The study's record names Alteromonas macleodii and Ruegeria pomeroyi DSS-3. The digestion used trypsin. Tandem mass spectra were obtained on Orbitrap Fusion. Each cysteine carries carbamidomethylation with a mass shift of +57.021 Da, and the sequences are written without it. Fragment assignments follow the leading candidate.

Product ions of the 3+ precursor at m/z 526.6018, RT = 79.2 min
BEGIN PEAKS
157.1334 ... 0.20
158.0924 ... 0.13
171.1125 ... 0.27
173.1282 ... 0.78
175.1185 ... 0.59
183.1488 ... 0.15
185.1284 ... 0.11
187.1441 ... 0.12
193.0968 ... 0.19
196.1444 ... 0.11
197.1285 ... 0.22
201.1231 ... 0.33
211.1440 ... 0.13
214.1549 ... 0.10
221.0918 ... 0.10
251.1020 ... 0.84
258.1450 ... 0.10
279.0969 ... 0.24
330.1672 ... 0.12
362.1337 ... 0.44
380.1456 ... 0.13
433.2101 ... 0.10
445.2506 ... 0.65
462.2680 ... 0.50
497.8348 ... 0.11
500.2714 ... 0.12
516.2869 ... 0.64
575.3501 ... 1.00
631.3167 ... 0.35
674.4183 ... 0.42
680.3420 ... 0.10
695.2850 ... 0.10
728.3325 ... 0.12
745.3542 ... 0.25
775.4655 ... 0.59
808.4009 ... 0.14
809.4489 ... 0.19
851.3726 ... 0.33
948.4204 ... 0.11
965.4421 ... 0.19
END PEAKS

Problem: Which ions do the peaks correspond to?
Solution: 445.2506 -> y4, 516.2869 -> y5, 175.1185 -> y1, 631.3167 -> y6, 171.1125 -> b2, 745.3542 -> y7, 965.4421 -> y9, 158.0924 -> y1-NH3, 500.2714 -> b5, 728.3325 -> y7-NH3, 330.1672 -> int(LDT), 948.4204 -> y9-NH3

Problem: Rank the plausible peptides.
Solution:
1. VALDTIGYNDAGNVR [0.99]

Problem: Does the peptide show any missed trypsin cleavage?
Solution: None.

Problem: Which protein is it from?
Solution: LysM domain protein (SPO2336, Q5LQZ6, Ruegeria pomeroyi), residues 397 to 411.

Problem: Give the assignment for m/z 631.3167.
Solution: The identity of the m/z 631.3167 peak is y6: the last 6 residues (DAGNVR), charge 1+.